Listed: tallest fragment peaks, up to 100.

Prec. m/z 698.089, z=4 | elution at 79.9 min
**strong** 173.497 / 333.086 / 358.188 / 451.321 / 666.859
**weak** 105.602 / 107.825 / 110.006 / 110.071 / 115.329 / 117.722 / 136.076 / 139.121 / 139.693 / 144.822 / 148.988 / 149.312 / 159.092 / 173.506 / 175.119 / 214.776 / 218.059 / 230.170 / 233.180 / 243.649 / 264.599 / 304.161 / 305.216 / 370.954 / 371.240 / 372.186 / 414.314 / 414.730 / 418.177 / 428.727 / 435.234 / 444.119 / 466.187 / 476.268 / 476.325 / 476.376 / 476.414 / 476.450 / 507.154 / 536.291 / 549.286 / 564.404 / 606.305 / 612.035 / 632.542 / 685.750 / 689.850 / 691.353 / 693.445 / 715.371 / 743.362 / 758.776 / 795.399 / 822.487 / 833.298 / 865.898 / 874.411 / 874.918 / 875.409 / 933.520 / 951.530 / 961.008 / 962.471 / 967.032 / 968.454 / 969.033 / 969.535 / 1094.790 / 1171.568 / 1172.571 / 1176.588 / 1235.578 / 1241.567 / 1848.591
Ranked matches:
1. [+304.2071]-EDGHLWC[+57.0215]ATTQDYGK[+304.2071]DER | fairly high
Modifications: a TMTpro tag on the N-terminus, carbamidomethylation on C7 and a TMTpro tag on K15
Chemical formula: C107[13C]14H183N29[15N]4O40S
Calculated monoisotopic mass: 2788.3372 Da
Backbone bonds with an ion: 8 of 17
Organism: Mus musculus
Neutral mass: 2788.327 Da
Order not fixed by the main ion series: E1-D2, C7-D12, Y13-D16
Annotated peaks:
* 110.071 = imm H
* 136.076 = imm Y
* 159.092 = imm W
* 175.119 = y1
* 304.161 = y2
* 305.216 = whole tag
* 372.186 = b4²⁺
* 428.727 = b5²⁺
* 536.291 = y6²⁺
* 549.286 = b2
* 606.305 = b3
* 715.371 = a4
* 743.362 = b4
* 865.898 = y12-NH3²⁺
* 874.411 = y12²⁺
* 874.918 = y12²⁺+i

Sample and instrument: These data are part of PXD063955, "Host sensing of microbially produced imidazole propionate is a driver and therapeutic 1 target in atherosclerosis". Taxonomy: Mus musculus. The proteins were cleaved with trypsin. MS2 spectra: HCD, acquired on Orbitrap Fusion.